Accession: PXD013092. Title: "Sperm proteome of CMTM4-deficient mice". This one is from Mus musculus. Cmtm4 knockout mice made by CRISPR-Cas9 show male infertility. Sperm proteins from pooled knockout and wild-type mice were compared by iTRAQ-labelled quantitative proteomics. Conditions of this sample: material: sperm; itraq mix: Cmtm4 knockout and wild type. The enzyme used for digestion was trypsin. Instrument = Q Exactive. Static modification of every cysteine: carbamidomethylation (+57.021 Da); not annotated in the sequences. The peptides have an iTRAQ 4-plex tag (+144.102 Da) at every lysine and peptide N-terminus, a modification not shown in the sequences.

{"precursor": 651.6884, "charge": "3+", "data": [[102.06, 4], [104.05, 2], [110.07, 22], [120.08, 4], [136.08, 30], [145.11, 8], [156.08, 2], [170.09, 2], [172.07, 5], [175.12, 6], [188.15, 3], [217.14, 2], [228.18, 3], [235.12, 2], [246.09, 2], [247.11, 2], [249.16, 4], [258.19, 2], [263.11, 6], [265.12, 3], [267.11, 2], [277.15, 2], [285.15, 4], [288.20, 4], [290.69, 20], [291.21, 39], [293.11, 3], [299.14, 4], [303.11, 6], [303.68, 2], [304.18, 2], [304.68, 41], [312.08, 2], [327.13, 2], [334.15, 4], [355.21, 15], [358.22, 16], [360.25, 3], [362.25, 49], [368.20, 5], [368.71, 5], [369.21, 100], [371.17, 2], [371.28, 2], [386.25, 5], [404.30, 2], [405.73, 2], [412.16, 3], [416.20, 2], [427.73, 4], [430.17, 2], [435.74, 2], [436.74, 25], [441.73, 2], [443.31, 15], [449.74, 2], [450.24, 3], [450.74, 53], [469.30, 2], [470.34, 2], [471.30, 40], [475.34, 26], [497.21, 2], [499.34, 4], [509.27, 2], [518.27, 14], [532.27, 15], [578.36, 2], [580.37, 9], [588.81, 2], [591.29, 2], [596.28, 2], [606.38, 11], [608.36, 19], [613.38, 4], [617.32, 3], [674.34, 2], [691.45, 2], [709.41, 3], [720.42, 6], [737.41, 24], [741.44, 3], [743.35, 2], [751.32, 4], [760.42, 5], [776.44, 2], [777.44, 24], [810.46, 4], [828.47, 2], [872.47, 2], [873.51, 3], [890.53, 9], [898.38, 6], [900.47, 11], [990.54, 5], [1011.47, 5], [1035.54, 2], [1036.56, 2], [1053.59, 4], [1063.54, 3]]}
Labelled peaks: 291.21 [y(1) +K], 362.25 [y(2) +A], 475.34 [y(3) +L], 606.38 [y(4) +M], 720.42 [y(5) +N], 777.44 [y(6) +G], 890.53 [y(7) +L], 1053.59 [y(8) +Y], 358.22 [b(2) +VN], 471.30 [b(3) +I], 608.36 [b(4) +H], 304.68 [b(4)^2+], 737.41 [b(5) +E], 369.21 [b(5)^2+], 900.47 [b(6) +Y], 450.74 [b(6)^2+], 1063.54 [b(7) +Y], 532.27 [b(7)^2+], 588.81 [b(8)^2+ +L], 617.32 [b(9)^2+ +G], 674.34 [b(10)^2+ +N], 760.42 [y(6)-NH3], 873.51 [y(7)-NH3], 1036.56 [y(8)-NH3], 441.73 [b(6)-H2O^2+], 443.31 [a(3)], 580.37 [a(4)], 709.41 [a(5)], 872.47 [a(6)], 1035.54 [a(7)], 172.07 [int GN], 246.09 [int NM], 249.16 [int YL-CO], 265.12 [int EY-CO], 267.11 [int HE], 277.15 [int YL], 285.15 [int LGN], 293.11 [int EY], 299.14 [int YY-CO], 303.11 [int GNM], 327.13 [int YY], 412.16 [int HEY-H2O], 416.20 [int LGNM], 430.17 [int HEY], 102.06 [immonium E], 104.05 [immonium M], 110.07 [immonium H], 136.08 [immonium Y], 145.11 [tag ion]
Suggested sequence: VNIHEYYLGNMLAK
P(correct): 99%
Other candidates: n/a
PTMs: only the fixed ones | Elemental formula: C84[13C]6H141N21[15N]2O23S | Theoretical neutral mass: 1952.0433 Da | Precursor mass error: +0.0 ppm | Share of listed intensity explained: 75% | Bonds covered: 12 of 13 | Source protein: Endoplasmic reticulum lectin 1 (Erlec1, Q8VEH8) | Residues: 144-157 | Residues whose order the peaks leave open: V1-N2